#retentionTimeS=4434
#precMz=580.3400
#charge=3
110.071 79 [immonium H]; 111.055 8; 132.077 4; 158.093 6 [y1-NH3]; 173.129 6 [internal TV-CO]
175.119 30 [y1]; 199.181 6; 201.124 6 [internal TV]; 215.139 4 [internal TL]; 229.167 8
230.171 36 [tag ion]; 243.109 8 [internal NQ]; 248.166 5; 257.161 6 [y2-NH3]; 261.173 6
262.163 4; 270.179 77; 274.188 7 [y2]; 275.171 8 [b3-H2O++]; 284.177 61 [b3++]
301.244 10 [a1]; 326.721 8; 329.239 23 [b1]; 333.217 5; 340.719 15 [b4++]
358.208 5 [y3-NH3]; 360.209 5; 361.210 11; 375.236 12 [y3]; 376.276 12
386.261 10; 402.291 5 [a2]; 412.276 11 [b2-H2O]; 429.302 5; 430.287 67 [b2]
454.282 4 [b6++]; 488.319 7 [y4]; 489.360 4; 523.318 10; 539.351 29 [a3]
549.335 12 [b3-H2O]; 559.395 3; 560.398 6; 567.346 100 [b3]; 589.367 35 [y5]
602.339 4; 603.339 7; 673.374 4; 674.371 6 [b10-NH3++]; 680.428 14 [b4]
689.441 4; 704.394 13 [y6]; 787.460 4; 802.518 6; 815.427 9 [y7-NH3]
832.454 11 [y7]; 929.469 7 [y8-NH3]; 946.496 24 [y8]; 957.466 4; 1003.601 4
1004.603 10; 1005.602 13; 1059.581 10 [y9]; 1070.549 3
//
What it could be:
1. [TMT6plex]-VTHLLNQDTLTVR - secure
PTMs: a TMT 6/10/11-plex tag on the N-terminus
Calculated monoisotopic mass: 1737.9940 Da
Protein match: Kelch-like protein 7 (KLHL7, Q8IXQ5)
Position in protein: 190-202
Neutral mass: 1737.998 Da

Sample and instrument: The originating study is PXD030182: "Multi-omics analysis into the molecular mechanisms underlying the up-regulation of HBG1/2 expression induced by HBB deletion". The sample was prepared from Homo sapiens. Sample details: strain: HUDEP2; material: cells; mixed conditions: wild type and HBB knockout. The protease here was trypsin. MS2 spectra: HCD, acquired on LTQ Orbitrap.